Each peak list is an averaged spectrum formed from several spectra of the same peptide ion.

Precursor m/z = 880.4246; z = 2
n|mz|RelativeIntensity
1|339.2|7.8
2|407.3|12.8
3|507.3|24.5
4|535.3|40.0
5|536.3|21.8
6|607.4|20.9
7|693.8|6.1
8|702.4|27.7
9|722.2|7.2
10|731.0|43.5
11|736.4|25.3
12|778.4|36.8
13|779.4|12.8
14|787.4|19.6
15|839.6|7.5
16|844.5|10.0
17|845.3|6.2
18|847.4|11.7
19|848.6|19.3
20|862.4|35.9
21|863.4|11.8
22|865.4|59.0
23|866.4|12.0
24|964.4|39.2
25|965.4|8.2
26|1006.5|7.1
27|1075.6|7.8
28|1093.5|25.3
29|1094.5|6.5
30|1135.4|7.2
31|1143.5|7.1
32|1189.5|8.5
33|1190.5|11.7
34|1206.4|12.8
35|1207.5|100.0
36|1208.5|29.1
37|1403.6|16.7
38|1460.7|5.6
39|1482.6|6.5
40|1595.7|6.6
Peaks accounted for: y3+ +M[Oxidation]LK = 407.3, y5+ +AE = 607.4, y6+ +E = 736.4, y7+ +E = 865.4, y8+ +V = 964.4, y9+ +E = 1093.5, y10+ +N = 1207.5, y12+ +PV = 1403.6, y12++ = 702.4, y13+ +G = 1460.7, y13++ = 731.0, y14++ +L = 787.4, y7-H2O+ = 847.4, y9-H2O+ = 1075.6, y10-H2O+ = 1189.5, y10-NH3+ = 1190.5, b4-H2O+ = 339.2, b6-H2O+ = 535.3, b10-H2O+ = 1006.5, b11-H2O+ = 1135.4, b12-H2O+ = 1206.4, b14-H2O+ = 1482.6, b15-H2O+ = 1595.7, b8-H2O+ or y14-H2O++ = 778.4, y7+ isotope = 866.4, y8+ isotope = 965.4, y9+ isotope = 1094.5, y10+ isotope = 1208.5
Top candidate: EGLGPVNEVEEAEM[Oxidation]LK (99%)
Formula: C74H122N18O29S; Share of listed intensity explained: 78%

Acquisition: The biological material was derived from Schizosaccharomyces pombe. The technique used to fragment the peptides was CID. The fragment scans are low resolution (about ±0.5 m/z).